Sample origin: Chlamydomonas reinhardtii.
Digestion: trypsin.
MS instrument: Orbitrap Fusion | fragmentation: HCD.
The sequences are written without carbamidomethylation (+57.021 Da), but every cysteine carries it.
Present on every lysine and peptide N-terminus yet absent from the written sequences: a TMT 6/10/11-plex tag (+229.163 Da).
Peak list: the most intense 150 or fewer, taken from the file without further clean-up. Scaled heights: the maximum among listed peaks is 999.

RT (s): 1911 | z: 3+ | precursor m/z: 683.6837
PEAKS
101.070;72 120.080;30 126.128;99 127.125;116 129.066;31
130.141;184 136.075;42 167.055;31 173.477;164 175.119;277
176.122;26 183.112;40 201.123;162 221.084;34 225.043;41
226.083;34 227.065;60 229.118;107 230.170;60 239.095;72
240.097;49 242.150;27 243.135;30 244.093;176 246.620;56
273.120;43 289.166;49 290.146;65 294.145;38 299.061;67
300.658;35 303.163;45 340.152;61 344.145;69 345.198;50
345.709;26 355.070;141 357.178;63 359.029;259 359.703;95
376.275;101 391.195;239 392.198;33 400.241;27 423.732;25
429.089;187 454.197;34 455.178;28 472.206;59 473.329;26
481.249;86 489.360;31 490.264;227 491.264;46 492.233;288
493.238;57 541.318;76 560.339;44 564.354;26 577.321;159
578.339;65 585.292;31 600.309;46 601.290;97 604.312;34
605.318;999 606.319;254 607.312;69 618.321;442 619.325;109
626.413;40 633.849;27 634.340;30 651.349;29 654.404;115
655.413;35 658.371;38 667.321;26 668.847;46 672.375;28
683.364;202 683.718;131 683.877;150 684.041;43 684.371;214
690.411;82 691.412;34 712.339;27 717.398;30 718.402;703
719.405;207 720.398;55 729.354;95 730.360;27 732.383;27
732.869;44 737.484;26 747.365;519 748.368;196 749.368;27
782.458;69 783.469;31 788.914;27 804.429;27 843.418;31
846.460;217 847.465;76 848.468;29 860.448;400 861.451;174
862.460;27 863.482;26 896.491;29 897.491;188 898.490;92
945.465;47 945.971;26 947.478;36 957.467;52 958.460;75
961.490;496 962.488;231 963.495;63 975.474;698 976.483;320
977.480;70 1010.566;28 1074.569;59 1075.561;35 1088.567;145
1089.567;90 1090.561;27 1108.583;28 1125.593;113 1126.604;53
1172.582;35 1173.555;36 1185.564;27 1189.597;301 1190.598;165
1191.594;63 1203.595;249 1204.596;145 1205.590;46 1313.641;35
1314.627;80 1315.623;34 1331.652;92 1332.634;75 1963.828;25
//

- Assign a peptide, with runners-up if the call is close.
  DM[Oxidation]LLQDLDLEQVTDR (confidence 99%)

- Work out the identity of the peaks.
  101.070 Q immonium
126.128 reporter
127.125 reporter
130.141 reporter
175.119 y1
176.122 y1 M+1
183.112 internal VT-H2O
201.123 internal VT
229.118 internal DL
230.170 cleaved tag
242.150 internal LQ
243.135 internal LE
244.093 internal QD
273.120 y2-NH3
290.146 y2
300.658 y5-H2O++
344.145 internal DLD
345.198 b1
357.178 internal LQD
391.195 y3
392.198 y3 M+1
472.206 internal QDLD
490.264 y4
491.264 y4 M+1
492.233 b2
493.238 b2 M+1
541.318 b3-CH4SO
577.321 a3
600.309 y5-H2O
601.290 y5-NH3
605.318 b3
606.319 b3 M+1
618.321 y5
619.325 y5 M+1
654.404 b4-CH4SO
655.413 b4-CH4SO M+1
690.411 a4
691.412 a4 M+1
718.402 b4
719.405 b4 M+1
729.354 y6-H2O
730.360 y6-H2O M+1
747.365 y6
748.368 y6 M+1
749.368 y6 M+2
782.458 b5-CH4SO
843.418 y7-NH3
846.460 b5
847.465 b5 M+1
848.468 b5 M+2
860.448 y7
861.451 y7 M+1
862.460 y7 M+2
897.491 b6-CH4SO
898.490 b6-CH4SO M+1
957.467 y8-H2O
961.490 b6
962.488 b6 M+1
963.495 b6 M+2
975.474 y8
976.483 y8 M+1
977.480 y8 M+2
1074.569 b7
1088.567 y9
1089.567 y9 M+1
1090.561 y9 M+2
1172.582 b8-NH3
1189.597 b8
1190.598 b8 M+1
1191.594 b8 M+2
1203.595 y10
1204.596 y10 M+1
1205.590 y10 M+2
1313.641 y11-H2O
1314.627 y11-NH3
1315.623 y11-NH3 M+1
1331.652 y11